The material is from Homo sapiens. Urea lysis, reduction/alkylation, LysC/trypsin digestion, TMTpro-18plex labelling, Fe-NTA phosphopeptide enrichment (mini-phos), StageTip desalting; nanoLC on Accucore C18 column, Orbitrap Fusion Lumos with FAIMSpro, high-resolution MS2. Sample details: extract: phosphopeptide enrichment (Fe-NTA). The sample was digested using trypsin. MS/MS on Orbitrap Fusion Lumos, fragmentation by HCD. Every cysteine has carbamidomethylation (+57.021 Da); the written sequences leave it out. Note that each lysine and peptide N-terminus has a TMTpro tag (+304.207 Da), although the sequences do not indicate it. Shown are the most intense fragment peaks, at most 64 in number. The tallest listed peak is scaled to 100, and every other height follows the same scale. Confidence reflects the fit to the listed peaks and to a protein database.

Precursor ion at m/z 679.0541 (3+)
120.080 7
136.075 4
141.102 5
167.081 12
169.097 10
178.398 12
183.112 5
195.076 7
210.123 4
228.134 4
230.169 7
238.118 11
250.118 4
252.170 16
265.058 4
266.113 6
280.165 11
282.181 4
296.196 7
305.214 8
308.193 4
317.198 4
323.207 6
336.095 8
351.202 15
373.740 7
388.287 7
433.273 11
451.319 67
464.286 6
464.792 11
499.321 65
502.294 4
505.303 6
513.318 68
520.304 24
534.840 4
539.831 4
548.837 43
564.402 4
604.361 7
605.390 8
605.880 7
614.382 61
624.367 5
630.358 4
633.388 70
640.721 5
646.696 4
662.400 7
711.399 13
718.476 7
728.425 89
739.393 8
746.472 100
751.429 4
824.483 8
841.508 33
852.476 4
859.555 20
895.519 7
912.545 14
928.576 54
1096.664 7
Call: QSLLLS[Phospho]PALNYK
Confidence in the match: 99%
Alternative assignments: none found
Modifications: phosphorylation on S6
Elemental formula: C78[13C]14H154N17[15N]4O27P
Matched intensity: 61%
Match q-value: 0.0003
Protein match: Prickle-like protein 1 (PRICKLE1, Q96MT3)
Protein's organism: Homo sapiens
Fragment assignments:
120.080 7 unassigned
136.075 4 imm. Y
141.102 5 int. PA-CO
167.081 12 unassigned
169.097 10 int. PA
178.398 12 unassigned
183.112 5 unassigned
195.076 7 unassigned
210.123 4 unassigned
228.134 4 int. LN
230.169 7 unassigned
238.118 11 unassigned
250.118 4 unassigned
252.170 16 unassigned
265.058 4 int. S[Phospho]P
266.113 6 unassigned
280.165 11 unassigned
282.181 4 int. PAL
296.196 7 unassigned
305.214 8 cleaved tag
308.193 4 unassigned
317.198 4 unassigned
323.207 6 unassigned
336.095 8 int. S[Phospho]PA
351.202 15 unassigned
373.740 7 unassigned
388.287 7 unassigned
433.273 11 b1
451.319 67 y1
464.286 6 unassigned
464.792 11 unassigned
499.321 65 unassigned
502.294 4 b2-H2O
505.303 6 y6++
513.318 68 unassigned
520.304 24 b2
534.840 4 unassigned
539.831 4 unassigned
548.837 43 unassigned
564.402 4 unassigned
604.361 7 unassigned
605.390 8 a3
605.880 7 unassigned
614.382 61 y2
624.367 5 unassigned
630.358 4 unassigned
633.388 70 b3
640.721 5 unassigned
646.696 4 unassigned
662.400 7 unassigned
711.399 13 y3-NH3
718.476 7 a4
728.425 89 y3
739.393 8 unassigned
746.472 100 b4
751.429 4 unassigned
824.483 8 y4-NH3
841.508 33 y4
852.476 4 unassigned
859.555 20 b5
895.519 7 y5-NH3
912.545 14 y5
928.576 54 b6-H3PO4
1096.664 7 b8-H3PO4